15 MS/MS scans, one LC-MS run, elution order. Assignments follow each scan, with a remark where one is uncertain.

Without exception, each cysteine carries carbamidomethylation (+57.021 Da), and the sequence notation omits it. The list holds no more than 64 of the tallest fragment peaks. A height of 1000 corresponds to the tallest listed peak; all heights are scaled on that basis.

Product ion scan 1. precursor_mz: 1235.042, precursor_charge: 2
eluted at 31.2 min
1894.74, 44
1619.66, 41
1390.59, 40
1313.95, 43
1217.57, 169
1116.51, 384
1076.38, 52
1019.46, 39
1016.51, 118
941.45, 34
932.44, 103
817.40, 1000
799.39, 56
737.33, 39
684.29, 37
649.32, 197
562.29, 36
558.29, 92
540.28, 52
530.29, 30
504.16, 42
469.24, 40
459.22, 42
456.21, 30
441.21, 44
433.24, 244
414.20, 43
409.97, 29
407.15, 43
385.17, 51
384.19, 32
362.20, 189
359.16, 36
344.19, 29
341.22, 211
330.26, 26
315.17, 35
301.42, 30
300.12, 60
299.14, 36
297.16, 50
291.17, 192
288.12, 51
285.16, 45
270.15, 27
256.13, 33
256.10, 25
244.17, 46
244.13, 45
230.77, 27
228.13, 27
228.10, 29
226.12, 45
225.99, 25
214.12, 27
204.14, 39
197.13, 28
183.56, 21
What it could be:
- AAATSGVQYDDGDTPSDPASEAASGK selected as M+1 98%
Theoretical neutral mass: 2467.0623 Da
Protein match: Uncharacterized protein (LMXM_09_0760, E9AMS7)
What each peak is: 204.14 y2, 291.17 y3, 362.20 y4, 433.24 y5, 562.29 y6, 649.32 y7, 817.40 y9, 932.44 y10, 1019.46 y11, 1116.51 y12, 1217.57 y13, 1619.66 y17, 214.12 b3, 315.17 b4, 459.22 b6, 558.29 b7, 344.19 y4-H2O, 799.39 y9-H2O, 297.16 b4-H2O, 384.19 b5-H2O, 441.21 b6-H2O, 540.28 b7-H2O, 530.29 a7, 226.12 internal AAT-H2O, 228.13 internal VQ, 244.13 internal AAT, 256.13 internal PAS, 285.16 internal GVQ, 288.12 internal ASE, 300.12 internal PSD, 359.16 internal ASEA, 385.17 internal PASE, 407.15 internal QYD, 456.21 internal PASEA

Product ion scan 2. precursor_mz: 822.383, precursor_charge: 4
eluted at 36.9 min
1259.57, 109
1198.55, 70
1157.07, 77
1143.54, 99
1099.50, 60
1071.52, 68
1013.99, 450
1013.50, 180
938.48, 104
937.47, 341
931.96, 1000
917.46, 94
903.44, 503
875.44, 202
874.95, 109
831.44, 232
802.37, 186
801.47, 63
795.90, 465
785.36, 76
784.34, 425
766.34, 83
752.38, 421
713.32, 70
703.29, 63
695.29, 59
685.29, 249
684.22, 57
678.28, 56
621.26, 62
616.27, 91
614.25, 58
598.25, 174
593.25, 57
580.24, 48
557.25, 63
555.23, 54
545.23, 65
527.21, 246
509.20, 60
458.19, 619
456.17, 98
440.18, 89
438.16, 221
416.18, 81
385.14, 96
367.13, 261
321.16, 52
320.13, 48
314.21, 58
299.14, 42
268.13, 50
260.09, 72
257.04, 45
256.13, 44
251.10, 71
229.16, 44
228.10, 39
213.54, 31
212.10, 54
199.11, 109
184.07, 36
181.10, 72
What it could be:
- EN[Deamidated]GTAAASVPTSGDYGGSASPNQARPSAGSSLYR selected as M+2 90%
Theoretical neutral mass: 3283.4978 Da
Protein match: BILBO1 N-terminal domain-containing protein (LMXM_28_1250, E9AZU4)
What each peak is: 937.47 y9, 752.38 y14²⁺, 795.90 y15²⁺, 874.95 y17²⁺, 903.44 y18²⁺, 931.96 y19²⁺, 1013.50 y20²⁺, 1099.50 y22²⁺, 545.23 b6, 616.27 b7, 703.29 b8, 802.37 b9, 321.16 y2-NH3, 385.14 b4-H2O, 456.17 b5-H2O, 527.21 b6-H2O, 598.25 b7-H2O, 685.29 b8-H2O, 784.34 b9-H2O, 181.10 internal PT-H2O, 199.11 internal PT, 212.10 internal PN, 256.13 internal ASP, 260.09 internal SGD, 299.14 internal SPN, 458.19 internal PTSGD, 621.26 internal PTSGDY, 875.44 y17²⁺ iso1

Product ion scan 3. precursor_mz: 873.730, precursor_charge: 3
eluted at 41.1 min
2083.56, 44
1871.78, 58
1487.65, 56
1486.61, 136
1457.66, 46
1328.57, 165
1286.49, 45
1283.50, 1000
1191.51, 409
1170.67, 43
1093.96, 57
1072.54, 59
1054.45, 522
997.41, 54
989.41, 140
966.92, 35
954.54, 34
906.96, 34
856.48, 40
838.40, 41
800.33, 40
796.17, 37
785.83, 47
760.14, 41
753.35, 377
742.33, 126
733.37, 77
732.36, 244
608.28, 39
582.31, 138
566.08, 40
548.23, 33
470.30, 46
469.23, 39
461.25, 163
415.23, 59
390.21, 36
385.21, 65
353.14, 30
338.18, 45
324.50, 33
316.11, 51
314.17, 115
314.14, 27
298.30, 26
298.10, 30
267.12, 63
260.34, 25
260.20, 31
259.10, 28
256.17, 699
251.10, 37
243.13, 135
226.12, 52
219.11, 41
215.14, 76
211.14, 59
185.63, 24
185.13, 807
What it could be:
- LAALEADM[Oxidation]GLMGTHHGEDYEASQR selected as M+1 55%
- LAALEADMGLM[Oxidation]GTHHGEDYEASQR selected as M+1 30%
Protein match: Uncharacterized protein (LMXM_30_1680, E9B1W8)
What each peak is under the best match: 390.21 y3, 461.25 y4, 753.35 y6, 997.41 y8, 1054.45 y9, 1191.51 y10, 1328.57 y11, 1486.61 y13, 185.13 b2, 256.17 b3, 800.33 y14-H2O²⁺, 215.14 internal LE-CO, 243.13 internal LE, 298.10 internal EAD-H2O, 314.17 internal ALE, 316.11 internal EAD, 385.21 internal AALE

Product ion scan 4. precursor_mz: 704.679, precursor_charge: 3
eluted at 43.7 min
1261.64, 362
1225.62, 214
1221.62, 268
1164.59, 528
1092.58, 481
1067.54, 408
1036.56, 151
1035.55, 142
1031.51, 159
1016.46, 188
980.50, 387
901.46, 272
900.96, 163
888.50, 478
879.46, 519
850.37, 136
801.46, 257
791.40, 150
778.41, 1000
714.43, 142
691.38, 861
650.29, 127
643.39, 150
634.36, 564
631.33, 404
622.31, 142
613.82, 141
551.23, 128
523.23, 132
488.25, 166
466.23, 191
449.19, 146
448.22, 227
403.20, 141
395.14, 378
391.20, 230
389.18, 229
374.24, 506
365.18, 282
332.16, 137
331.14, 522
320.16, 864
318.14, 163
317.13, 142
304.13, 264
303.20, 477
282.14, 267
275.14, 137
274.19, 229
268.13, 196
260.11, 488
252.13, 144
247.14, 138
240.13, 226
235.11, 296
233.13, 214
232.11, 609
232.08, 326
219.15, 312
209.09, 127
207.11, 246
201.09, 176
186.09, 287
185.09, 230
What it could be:
- GVYACVAEPPSTTSGPYAGVK selected as M+1 99%
Theoretical neutral mass: 2110.0041 Da
Protein match: Uncharacterized protein (LMXM_11_1030, E9ANP7)
What each peak is: 303.20 y3, 374.24 y4, 634.36 y6, 691.38 y7, 778.41 y8, 879.46 y9, 980.50 y10, 1067.54 y11, 1164.59 y12, 1261.64 y13, 631.33 y13²⁺, 320.16 b3, 391.20 b4, 551.23 b5, 650.29 b6, 850.37 b8, 523.23 a5, 185.09 internal PS, 201.09 internal AE, 207.11 internal YA-CO, 232.08 internal AC, 232.11 internal CV-CO, 235.11 internal YA, 260.11 internal CV, 282.14 internal PPS, 318.14 internal GPY, 331.14 internal ACV, 389.18 internal GPYA, 395.14 internal YAC

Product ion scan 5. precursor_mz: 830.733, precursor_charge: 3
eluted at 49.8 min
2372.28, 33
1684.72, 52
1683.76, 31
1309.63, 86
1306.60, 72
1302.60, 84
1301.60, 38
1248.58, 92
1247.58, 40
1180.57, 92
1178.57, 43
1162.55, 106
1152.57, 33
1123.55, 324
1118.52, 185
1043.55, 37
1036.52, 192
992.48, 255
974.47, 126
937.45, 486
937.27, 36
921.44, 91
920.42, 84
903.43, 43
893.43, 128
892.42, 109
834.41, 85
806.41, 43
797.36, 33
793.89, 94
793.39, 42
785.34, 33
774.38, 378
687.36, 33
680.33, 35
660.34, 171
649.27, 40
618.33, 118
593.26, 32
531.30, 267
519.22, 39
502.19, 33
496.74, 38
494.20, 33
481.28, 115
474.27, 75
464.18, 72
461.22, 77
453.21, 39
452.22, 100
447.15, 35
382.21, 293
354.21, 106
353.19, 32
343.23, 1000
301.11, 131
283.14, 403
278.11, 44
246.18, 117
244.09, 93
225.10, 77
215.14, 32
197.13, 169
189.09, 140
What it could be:
- TSPGQVVHSESAWSVYNEGMPVK selected as M+1 99%
Theoretical neutral mass: 2488.1693 Da
Protein match: DnaJ protein (LMXM_21_0490, E9AV16)
What each peak is: 246.18 y2, 343.23 y3, 474.27 y4, 531.30 y5, 660.34 y6, 774.38 y7, 937.45 y8, 1036.52 y9, 1123.55 y10, 1309.63 y11, 1683.76 y15, 189.09 b2, 806.41 b8, 1180.57 b12, 920.42 y8-NH3, 453.21 b5-H2O, 1162.55 b12-H2O, 1152.57 a12, 197.13 internal PV, 225.10 internal HS, 244.09 internal NE, 278.11 internal YN, 283.14 internal PGQ, 301.11 internal NEG, 382.21 internal PGQV, 464.18 internal YNEG, 481.28 internal PGQVV, 618.33 internal PGQVVH

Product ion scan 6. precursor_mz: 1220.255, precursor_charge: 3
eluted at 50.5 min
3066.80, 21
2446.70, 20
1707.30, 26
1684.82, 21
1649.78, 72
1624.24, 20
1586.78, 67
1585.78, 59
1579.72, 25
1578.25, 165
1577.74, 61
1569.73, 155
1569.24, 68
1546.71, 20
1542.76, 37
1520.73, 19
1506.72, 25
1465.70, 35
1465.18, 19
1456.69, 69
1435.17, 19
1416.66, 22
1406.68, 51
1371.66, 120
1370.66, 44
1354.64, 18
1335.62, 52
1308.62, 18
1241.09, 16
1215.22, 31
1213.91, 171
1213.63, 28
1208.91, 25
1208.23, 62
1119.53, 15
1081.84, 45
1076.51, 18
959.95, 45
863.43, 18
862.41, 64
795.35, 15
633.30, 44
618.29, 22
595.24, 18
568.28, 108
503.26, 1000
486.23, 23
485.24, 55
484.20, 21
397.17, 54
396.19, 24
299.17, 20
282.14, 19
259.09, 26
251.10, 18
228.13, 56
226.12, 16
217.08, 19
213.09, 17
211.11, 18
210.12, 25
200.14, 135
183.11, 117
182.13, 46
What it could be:
- QVADSEVTAAAYTFRQPPQGFQEPTYRDPSSGR selected as M+2 50%
- QVADSEVTAAAYTFRQ[Deamidated]PPQGFQEPTYRDPSSGR selected as M+1 10%
- something unlisted 40%
What each peak is under the best match: 503.26 y5, 618.29 y6, 568.28 y10²⁺, 959.95 y17²⁺, 228.13 b2, 299.17 b3, 1577.74 b28²⁺, 485.24 y5-H2O, 486.23 y5-NH3, 1579.72 y14-NH3, 210.12 b2-H2O, 211.11 b2-NH3, 282.14 b3-NH3, 396.19 b4-H2O, 397.17 b4-NH3, 484.20 b5-NH3, 1569.24 b28-NH3²⁺, 200.14 a2, 1213.91 precursor-NH3³⁺, 213.09 internal DP, 217.08 internal SE, 226.12 internal QP, 633.30 internal PTYRD, 1569.73 b28-NH3²⁺ iso1, 1578.25 b28²⁺ iso1

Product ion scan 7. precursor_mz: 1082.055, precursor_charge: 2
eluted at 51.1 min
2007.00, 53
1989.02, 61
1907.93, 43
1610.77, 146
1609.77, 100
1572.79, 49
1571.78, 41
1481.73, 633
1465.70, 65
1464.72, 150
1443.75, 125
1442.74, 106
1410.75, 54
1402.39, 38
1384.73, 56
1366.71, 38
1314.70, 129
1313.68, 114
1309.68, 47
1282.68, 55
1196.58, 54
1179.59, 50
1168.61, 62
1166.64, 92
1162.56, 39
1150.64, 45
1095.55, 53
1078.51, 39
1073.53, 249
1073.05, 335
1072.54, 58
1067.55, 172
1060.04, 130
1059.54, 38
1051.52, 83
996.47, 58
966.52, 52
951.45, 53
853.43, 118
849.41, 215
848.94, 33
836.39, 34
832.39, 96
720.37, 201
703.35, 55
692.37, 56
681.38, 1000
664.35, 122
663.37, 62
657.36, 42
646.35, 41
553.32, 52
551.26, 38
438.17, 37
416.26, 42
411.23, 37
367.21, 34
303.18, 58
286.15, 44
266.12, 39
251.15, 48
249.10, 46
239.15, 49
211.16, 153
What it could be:
- RVTAYEEFVTIGDQHLQR selected as M+1 99%
Theoretical neutral mass: 2161.0916 Da
Protein match: Paraflagellar rod component (LMXM_09_1320, E9AMY4)
What each peak is: 303.18 y2, 416.26 y3, 553.32 y4, 681.38 y5, 853.43 y7, 966.52 y8, 1067.55 y9, 1166.64 y10, 1313.68 y11, 657.36 y11²⁺, 1442.74 y12, 1571.78 y13, 720.37 b6, 849.41 b7, 996.47 b8, 1095.55 b9, 1196.58 b10, 1309.68 b11, 1366.71 b12, 1481.73 b13, 1609.77 b14, 286.15 y2-NH3, 664.35 y5-NH3, 836.39 y7-NH3, 239.15 b2-NH3, 411.23 b4-NH3, 703.35 b6-NH3, 832.39 b7-NH3, 1078.51 b9-NH3, 1179.59 b10-NH3, 646.35 b11-H2O²⁺, 1464.72 b13-NH3, 692.37 a6, 1168.61 a10, 1072.54 precursor-H2O²⁺, 1073.05 precursor-NH3²⁺, 251.15 internal HL, 266.12 internal QH, 438.17 internal GDQH, 1443.75 y12 iso1, 1572.79 y13 iso1, 1610.77 b14 iso1

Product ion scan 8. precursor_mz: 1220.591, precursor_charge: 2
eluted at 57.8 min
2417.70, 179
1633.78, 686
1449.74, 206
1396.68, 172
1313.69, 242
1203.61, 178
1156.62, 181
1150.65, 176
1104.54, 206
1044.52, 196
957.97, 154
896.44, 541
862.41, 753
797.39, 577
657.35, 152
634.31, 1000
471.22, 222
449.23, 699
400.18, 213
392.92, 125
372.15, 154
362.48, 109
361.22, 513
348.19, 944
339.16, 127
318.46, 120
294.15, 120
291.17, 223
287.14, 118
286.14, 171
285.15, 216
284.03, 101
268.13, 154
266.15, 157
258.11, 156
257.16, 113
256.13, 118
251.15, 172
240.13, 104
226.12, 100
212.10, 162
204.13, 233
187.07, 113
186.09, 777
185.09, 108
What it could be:
- NAVDAAFDGQHGVLFVYGQTGSGK selected as M+2 90%
- NAVDAAFDGQ[Deamidated]HGVLFVYGQTGSGK selected as M+1 5%
Theoretical neutral mass: 2437.1662 Da
Protein match: Kinesin-like protein (LMXM_29_0350, E9B0F9)
What each peak is under the best match: 204.13 y2, 291.17 y3, 348.19 y4, 449.23 y5, 634.31 y7, 797.39 y8, 896.44 y9, 1449.74 y14, 186.09 b2, 285.15 b3, 400.18 b4, 471.22 b5, 268.13 b3-NH3, 257.16 a3, 187.07 internal DA, 258.11 internal DAA, 286.14 internal AVD, 287.14 internal GQT

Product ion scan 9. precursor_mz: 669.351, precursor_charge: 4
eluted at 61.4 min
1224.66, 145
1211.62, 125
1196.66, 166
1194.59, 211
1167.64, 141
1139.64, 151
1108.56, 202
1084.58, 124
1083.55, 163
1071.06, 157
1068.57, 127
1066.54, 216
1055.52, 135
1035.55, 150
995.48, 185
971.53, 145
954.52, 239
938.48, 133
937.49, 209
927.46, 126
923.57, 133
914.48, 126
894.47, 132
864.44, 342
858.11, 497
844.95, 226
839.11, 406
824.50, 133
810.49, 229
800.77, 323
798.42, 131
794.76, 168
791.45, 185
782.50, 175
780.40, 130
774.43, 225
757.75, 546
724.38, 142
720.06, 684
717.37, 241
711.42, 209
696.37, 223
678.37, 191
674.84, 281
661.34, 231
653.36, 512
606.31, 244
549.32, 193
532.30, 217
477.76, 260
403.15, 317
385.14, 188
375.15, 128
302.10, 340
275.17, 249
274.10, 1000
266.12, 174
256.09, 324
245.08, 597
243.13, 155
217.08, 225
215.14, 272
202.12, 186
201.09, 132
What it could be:
- TGDELAELRLQVHQEYLEAFRR selected as M+1 99%
Theoretical neutral mass: 2672.3671 Da
Protein match: Paraflagellar rod protein 2C (LMXM_16_1430, E9AQV6)
What each peak is: 549.32 y4, 275.17 y4²⁺, 678.37 y5, 791.45 y6, 954.52 y7, 477.76 y7²⁺, 1083.55 y8, 1211.62 y9, 606.31 y9²⁺, 674.84 y10²⁺, 724.38 y11²⁺, 844.95 y13²⁺, 653.36 y15³⁺, 696.37 y16³⁺, 720.06 y17³⁺, 757.75 y18³⁺, 800.77 y19³⁺, 839.11 y20³⁺, 858.11 y21³⁺, 274.10 b3, 403.15 b4, 532.30 y4-NH3, 661.34 y5-NH3, 774.43 y6-NH3, 937.49 y7-NH3, 1066.54 y8-NH3, 1194.59 y9-NH3, 914.48 y14-NH3²⁺, 1035.55 y16-NH3²⁺, 1071.06 y17-NH3²⁺, 256.09 b3-H2O, 385.14 b4-H2O, 375.15 a4, 201.09 internal AE, 215.14 internal EL-CO, 217.08 internal DE-CO, 243.13 internal EL, 245.08 internal DE, 266.12 internal HQ, 302.10 internal GDE

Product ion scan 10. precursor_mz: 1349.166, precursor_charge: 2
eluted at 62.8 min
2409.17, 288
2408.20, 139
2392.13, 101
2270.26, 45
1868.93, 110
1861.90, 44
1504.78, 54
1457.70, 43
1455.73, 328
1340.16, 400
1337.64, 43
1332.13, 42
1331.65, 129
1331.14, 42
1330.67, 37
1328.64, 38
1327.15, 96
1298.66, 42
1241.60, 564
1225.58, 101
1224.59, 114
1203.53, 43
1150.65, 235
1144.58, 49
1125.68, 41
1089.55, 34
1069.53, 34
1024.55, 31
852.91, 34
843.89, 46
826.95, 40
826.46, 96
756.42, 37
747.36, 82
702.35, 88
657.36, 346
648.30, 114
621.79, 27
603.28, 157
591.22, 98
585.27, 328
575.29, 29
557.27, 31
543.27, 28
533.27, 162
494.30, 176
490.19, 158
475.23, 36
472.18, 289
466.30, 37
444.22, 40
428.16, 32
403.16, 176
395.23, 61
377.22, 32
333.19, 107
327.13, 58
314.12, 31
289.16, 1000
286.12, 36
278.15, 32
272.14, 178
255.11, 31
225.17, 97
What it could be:
- RLNLSHNSFGDTGASFLAGYLADNR selected as M+1 90%
Theoretical neutral mass: 2695.3103 Da
Protein match: Paraflagellar rod component (LMXM_36_4230, E9ATK7)
What each peak is: 289.16 y2, 475.23 y4, 1455.73 y14, 1241.60 b11, 852.91 b16²⁺, 272.14 y2-NH3, 1337.64 y13-NH3, 1224.59 b11-NH3, 1340.16 precursor-NH3²⁺

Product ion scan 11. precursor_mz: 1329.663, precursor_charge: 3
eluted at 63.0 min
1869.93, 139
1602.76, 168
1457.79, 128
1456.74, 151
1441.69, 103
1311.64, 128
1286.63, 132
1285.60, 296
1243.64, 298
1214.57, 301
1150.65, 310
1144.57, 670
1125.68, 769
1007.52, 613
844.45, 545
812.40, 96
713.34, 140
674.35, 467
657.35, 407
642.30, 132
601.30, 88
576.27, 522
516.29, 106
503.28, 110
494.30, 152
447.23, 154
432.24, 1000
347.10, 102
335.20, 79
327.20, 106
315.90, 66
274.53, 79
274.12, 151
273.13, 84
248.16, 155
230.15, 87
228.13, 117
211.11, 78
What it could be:
- ICGELNNRN[Deamidated]AAATTNSQLLMDQLNVVHYGIGNAPSTK selected as M+1 25%
- ICGELNN[Deamidated]RNAAATTNSQLLMDQLNVVHYGIGNAPSTK selected as M+1 25%
- ICGELN[Deamidated]NRNAAATTNSQLLMDQLNVVHYGIGNAPSTK selected as M+1 25%
- ICGELNNRNAAATTNSQLLMDQLNVVHYGIGNAPSTK selected as M+2 10%
Protein match: Uncharacterized protein (LMXM_32_2440, E9B483)
What each peak is under the best match: 248.16 y2, 335.20 y3, 432.24 y4, 503.28 y5, 674.35 y7, 844.45 y9, 1007.52 y10, 1144.57 y11, 1243.64 y12, 1456.74 y14, 274.12 b2, 1214.57 b11, 1285.60 b12, 1869.93 b35²⁺, 230.15 y2-H2O, 228.13 internal LN, 327.20 internal LNV, 347.10 internal CGE

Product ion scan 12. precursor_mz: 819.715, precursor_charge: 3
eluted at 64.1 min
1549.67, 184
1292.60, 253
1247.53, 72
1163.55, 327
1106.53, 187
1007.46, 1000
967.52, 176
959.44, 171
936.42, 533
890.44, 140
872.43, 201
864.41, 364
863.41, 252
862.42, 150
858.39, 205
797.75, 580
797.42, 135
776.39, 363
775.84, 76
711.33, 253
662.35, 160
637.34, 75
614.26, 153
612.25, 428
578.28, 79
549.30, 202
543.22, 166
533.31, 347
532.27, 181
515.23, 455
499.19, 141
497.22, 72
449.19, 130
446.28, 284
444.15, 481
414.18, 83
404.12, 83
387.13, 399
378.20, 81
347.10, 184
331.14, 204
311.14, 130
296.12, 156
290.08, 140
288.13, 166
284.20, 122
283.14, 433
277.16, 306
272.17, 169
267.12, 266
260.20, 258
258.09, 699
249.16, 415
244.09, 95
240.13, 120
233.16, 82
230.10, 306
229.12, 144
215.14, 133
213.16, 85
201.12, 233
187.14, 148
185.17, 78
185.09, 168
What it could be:
- IYTTWGSVPCEGVACNESWLK 99%
Theoretical neutral mass: 2456.1141 Da
Protein match: Uncharacterized protein (LMXM_29_1040, E9B0N3)
Cleavage: one end was not made by the enzyme
What each peak is: 260.20 y2, 446.28 y3, 533.31 y4, 662.35 y5, 776.39 y6, 936.42 y7, 1007.46 y8, 1106.53 y9, 1163.55 y10, 1292.60 y11, 1549.67 y13, 277.16 b2, 378.20 b3, 890.44 b8-H2O, 249.16 a2, 331.14 internal WGS, 347.10 internal CEG, 387.13 internal PCE, 404.12 internal CNE, 444.15 internal PCEG, 543.22 internal PCEGV, 614.26 internal PCEGVA

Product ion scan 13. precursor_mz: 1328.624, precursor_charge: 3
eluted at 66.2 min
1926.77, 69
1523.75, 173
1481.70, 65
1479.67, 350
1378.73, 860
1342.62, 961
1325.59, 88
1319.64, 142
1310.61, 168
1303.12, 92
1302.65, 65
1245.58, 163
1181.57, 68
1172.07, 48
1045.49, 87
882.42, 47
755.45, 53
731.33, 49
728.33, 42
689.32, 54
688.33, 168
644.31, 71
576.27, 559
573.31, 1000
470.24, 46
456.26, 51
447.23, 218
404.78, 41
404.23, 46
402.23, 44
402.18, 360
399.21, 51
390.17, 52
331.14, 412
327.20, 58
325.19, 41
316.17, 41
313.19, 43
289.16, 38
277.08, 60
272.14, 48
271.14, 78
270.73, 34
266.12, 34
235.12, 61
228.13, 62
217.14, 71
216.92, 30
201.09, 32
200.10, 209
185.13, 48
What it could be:
- MAQALEM[Oxidation]FGPTEDALHQAGIEFVHPAEEVEDGNLNR selected as M+2 85%
- something unlisted 15%
Theoretical neutral mass: 3980.8309 Da
What each peak is: 289.16 y2, 573.31 y5, 688.33 y6, 1045.49 y9, 1245.58 y11, 1342.62 y12, 1479.67 y13, 331.14 b3, 402.18 b4, 644.31 b6, 272.14 y2-NH3, 1325.59 y12-NH3, 731.33 y13-H2O²⁺, 1172.07 y21-H2O²⁺, 185.13 internal AL, 200.10 internal AQ, 201.09 internal AE, 228.13 internal NL, 235.12 internal HP, 266.12 internal HQ, 271.14 internal AQA, 277.08 internal EM[Oxidation], 313.19 internal QAL, 390.17 internal LEM[Oxidation]

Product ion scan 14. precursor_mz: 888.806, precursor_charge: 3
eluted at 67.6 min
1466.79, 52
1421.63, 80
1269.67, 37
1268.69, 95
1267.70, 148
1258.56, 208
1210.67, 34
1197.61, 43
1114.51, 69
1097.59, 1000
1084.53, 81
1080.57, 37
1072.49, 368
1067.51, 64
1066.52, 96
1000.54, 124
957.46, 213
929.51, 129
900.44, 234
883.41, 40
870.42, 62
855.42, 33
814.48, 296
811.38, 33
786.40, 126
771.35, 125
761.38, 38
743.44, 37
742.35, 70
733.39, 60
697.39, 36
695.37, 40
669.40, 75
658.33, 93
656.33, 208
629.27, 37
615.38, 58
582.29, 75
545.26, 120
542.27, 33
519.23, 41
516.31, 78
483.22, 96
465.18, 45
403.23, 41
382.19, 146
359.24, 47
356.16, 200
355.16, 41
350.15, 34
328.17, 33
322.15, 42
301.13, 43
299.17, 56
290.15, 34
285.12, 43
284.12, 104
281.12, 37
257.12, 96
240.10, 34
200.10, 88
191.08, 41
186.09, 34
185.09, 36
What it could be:
- LMHYLQNPSIAQGLPADAQVLLDR selected as M+1 99%
Theoretical neutral mass: 2662.3901 Da
Protein match: Guanine nucleotide-binding protein subunit beta-like protein (LMXM_07_1080, E9ALC7)
What each peak is: 290.15 y2, 403.23 y3, 516.31 y4, 615.38 y5, 743.44 y6, 814.48 y7, 929.51 y8, 1000.54 y9, 1097.59 y10, 1210.67 y11, 1267.70 y12, 1466.79 y14, 382.19 b3, 545.26 b4, 658.33 b5, 786.40 b6, 900.44 b7, 1084.53 b9, 1197.61 b10, 1080.57 y10-NH3, 883.41 b7-NH3, 1066.52 b9-H2O, 1067.51 b9-NH3, 185.09 internal PS, 186.09 internal QG, 200.10 internal AQ, 257.12 internal AQG, 284.12 internal PAD, 299.17 internal QGL, 301.13 internal HY, 355.16 internal PADA, 483.22 internal PADAQ, 542.27 internal HYLQ, 582.29 internal PADAQV

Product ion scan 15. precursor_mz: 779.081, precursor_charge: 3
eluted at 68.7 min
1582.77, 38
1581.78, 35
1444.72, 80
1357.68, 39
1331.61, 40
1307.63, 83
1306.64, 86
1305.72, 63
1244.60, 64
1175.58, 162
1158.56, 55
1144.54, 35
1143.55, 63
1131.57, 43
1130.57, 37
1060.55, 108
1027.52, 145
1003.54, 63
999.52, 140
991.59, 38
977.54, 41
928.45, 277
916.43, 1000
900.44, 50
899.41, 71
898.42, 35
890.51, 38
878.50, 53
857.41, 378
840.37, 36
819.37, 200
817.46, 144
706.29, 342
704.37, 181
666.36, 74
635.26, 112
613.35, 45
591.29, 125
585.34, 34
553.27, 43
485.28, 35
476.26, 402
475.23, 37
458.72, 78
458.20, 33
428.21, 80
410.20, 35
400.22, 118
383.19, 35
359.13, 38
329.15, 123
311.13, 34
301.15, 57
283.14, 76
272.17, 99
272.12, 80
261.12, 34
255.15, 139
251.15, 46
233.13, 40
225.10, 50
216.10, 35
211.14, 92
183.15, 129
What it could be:
- VGDGVVLLHSLTNLPLACNGER selected as M+1 99%
Theoretical neutral mass: 2333.2162 Da
Protein match: Uncharacterized protein (LMXM_36_3120, E9AT90)
What each peak is: 475.23 y4, 635.26 y5, 706.29 y6, 819.37 y7, 916.43 y8, 458.72 y8²⁺, 1143.55 y10, 1244.60 y11, 1357.68 y12, 1444.72 y13, 1581.78 y14, 1003.54 y18²⁺, 272.12 b3, 329.15 b4, 428.21 b5, 890.51 b9, 977.54 b10, 1305.72 b13, 458.20 y4-NH3, 898.42 y8-H2O, 899.41 y8-NH3, 311.13 b4-H2O, 410.20 b5-H2O, 301.15 a4, 400.22 a5, 183.15 internal LP-CO, 211.14 internal LP, 216.10 internal TN, 225.10 internal HS, 251.15 internal LH

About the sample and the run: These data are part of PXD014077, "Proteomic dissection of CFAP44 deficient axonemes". organism=Leishmania mexicana MHOM/GT/2001/U1103. The study asks how loss of the axonemal protein CFAP44 changes the protein composition of the Leishmania mexicana flagellar axoneme. Flagellar skeletons were purified from CFAP44 knockout promastigotes and the parental Cas9 T7 line and compared by label-free quantitative proteomics. Sample details: strain: MHOM/GT/2001/U1103 Cas9 T7; material: flagellar skeletons (axonemes) of promastigotes; genotype: parental (Cas9 T7); extract: detergent- and salt-insoluble flagellar skeleton fraction. Protease: trypsin. The fragmentation method was HCD, and the measurements were made on Q Exactive.